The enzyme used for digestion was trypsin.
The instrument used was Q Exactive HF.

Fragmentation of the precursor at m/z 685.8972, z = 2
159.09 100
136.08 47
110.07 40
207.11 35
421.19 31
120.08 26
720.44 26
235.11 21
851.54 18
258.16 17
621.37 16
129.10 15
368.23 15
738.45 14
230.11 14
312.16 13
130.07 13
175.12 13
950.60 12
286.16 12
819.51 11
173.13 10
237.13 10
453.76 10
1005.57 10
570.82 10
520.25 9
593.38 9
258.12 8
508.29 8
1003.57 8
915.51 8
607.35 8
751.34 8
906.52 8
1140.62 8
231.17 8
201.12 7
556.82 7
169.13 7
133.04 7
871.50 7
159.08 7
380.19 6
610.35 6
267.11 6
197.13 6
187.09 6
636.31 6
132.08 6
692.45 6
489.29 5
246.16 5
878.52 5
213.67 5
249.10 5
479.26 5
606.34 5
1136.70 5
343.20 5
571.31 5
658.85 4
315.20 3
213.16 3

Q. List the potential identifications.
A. YAWVLKLEHVL, 0.99

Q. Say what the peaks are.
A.
y2 231.17
y3 368.23
y5 610.35
y6 738.45
y7 851.54
y8 950.60
b2 235.11
b3 421.19
b4 520.25
b8 1003.57
b9 1140.62
b9^2+ 570.82
y2-H2O 213.16
y4-H2O 479.26
y6-H2O 720.44
a2 207.11
HV internal 237.13
EH-H2O internal 249.10
AW internal 258.12
WV-CO internal 258.16
EH internal 267.11
WV internal 286.16
LEH internal 380.19
KLEH internal 508.29
imm H 110.07
imm Y 136.08
imm W 159.09